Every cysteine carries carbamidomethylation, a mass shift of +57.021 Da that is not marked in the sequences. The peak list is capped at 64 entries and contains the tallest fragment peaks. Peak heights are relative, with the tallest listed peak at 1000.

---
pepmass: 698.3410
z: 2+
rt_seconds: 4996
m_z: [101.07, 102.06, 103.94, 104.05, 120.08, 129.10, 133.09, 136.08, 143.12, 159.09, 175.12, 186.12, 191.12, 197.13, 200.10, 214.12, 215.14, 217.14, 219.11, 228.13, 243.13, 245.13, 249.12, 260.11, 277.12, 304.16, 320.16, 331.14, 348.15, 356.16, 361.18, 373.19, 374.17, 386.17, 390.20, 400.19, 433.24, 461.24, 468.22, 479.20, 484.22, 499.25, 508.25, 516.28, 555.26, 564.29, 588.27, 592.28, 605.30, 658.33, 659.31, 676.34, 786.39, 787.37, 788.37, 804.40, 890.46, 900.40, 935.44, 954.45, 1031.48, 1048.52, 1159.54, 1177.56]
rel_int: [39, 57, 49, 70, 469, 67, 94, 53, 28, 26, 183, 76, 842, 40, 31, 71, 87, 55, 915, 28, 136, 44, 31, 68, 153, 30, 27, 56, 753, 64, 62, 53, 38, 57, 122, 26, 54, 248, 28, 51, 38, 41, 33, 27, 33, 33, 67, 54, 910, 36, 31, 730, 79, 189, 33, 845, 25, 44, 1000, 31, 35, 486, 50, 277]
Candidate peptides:
  AFELMQAPFGER (confidence 99%)
Modified residues: none
Molecular formula: C63H94N16O18S
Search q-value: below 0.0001
Protein: Uncharacterized protein (AXG93_3017s1120, A0A176WJ18)
Peak annotations:
  101.07 imm. Q
  102.06 imm. E
  104.05 imm. M
  120.08 imm. F
  175.12 y(1)
  191.12 a(2)
  200.10 int QA
  215.14 int EL-28
  217.14 int LM-28
  219.11 b(2)
  243.13 int EL
  245.13 int LM
  249.12 int FE-28
  260.11 int MQ
  277.12 int FE
  304.16 y(2)
  320.16 a(3)
  331.14 int MQA
  348.15 b(3)
  356.16 int ELM-18
  361.18 y(3)
  373.19 int LMQ
  374.17 int ELM
  390.20 int FEL
  433.24 a(4)
  461.24 b(4)
  468.22 y(8)^2
  508.25 y(4)
  588.27 y(5)-17
  605.30 y(5)
  658.33 y(6)-18
  659.31 y(6)-17
  676.34 y(6)
  786.39 y(7)-18
  787.37 y(7)-17
  804.40 y(7)
  935.44 y(8)
  1031.48 y(9)-17
  1048.52 y(9)
  1177.56 y(10)

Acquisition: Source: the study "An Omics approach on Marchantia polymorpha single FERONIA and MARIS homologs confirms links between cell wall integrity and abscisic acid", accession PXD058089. Species sampled: Marchantia polymorpha. Peptides were produced with trypsin as the protease. Fragmentation was carried out by HCD, with Q Exactive Plus as the instrument.